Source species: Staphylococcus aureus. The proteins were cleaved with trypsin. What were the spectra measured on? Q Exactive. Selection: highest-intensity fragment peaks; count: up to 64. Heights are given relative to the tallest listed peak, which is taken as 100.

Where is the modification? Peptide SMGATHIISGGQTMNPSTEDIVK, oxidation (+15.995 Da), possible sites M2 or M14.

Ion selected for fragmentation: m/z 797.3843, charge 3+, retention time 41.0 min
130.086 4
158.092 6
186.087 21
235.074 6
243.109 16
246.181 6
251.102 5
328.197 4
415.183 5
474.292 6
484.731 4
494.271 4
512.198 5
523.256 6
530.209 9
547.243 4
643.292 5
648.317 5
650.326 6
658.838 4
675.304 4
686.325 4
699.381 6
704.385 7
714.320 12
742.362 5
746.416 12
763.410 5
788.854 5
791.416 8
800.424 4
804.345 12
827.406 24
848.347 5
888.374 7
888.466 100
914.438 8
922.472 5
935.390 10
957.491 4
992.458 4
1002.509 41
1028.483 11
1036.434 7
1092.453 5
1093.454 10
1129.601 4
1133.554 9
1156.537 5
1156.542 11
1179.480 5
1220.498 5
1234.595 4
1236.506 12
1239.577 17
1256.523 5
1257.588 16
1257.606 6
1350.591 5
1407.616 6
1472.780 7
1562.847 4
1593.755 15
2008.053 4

There is a fit between b7 at 714.320, b8 at 827.406 and b13 at 1257.588 and M2, and none between b7 at 714.320, b8 at 827.406 and b13 at 1257.588 and M14. The peptide is SM[+15.9949]GATHIISGGQTMNPSTEDIVK; the site is M2.

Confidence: 0.99
Peak labels:
130.086	y1-17
158.092	int GQ-28
186.087	int GQ
235.074	b2
243.109	int GGQ
246.181	y2
415.183	int PSTE
474.292	y4
530.209	int PSTED
643.292	int PSTEDI
650.326	b7-64
686.325	a7
704.385	y6
714.320	b7
763.410	b8-64
791.416	y7
827.406	b8
888.466	y8
914.438	b9
1002.509	y9
1028.483	b11
1133.554	y10
1156.542	b12
1234.595	y11
1239.577	b13-18
1257.588	b13